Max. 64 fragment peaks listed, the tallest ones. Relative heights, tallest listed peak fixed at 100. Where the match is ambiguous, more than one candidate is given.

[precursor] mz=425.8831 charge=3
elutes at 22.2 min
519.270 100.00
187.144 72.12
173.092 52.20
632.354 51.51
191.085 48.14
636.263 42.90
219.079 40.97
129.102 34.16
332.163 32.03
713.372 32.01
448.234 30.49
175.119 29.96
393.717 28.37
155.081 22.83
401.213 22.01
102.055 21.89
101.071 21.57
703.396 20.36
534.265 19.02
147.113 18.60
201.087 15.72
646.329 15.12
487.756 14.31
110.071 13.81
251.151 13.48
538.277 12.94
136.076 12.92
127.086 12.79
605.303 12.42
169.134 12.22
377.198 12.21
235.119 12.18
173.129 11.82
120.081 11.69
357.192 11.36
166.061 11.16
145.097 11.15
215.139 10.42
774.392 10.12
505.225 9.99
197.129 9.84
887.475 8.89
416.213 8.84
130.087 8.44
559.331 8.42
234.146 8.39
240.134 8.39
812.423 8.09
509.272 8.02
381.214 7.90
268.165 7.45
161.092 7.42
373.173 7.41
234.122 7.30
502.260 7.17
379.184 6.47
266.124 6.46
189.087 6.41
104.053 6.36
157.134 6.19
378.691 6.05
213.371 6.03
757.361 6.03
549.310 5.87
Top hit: AETSIQHQFSK, secure
Elemental formula: C55H86N16O19 | Mass error: +1.5 ppm | Intensity explained: 26% | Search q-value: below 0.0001 | Observed mass: 1274.627 Da
Assigned peaks: 147.113 is y1, 234.146 is y2, 381.214 is y3, 509.272 is y4, 646.329 is y5, 774.392 is y6, 887.475 is y7, 487.756 is y8(2+), 538.277 is y9(2+), 201.087 is b2, 129.102 is y1-18, 130.087 is y1-17, 757.361 is y6-17, 378.691 is y6-18(2+), 379.184 is y6-17(2+), 173.092 is a2, 101.071 is immonium Q, 102.055 is immonium E, 110.071 is immonium H, 120.081 is immonium F

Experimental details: Source species: Maribacter sp. MAR_2009_72. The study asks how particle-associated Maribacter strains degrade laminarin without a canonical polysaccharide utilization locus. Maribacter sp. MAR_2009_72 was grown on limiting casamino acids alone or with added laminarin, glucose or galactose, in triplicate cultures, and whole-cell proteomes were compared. Sample conditions: strain: MAR_2009_72 (DSM 29384); material: cells; medium: HaHa_100V with 0.3 g/L casamino acids; treatment: galactose; dose: 2 g/L; time: harvest at OD600 0.25. The protease here was trypsin. These are HCD spectra acquired on Q Exactive HF.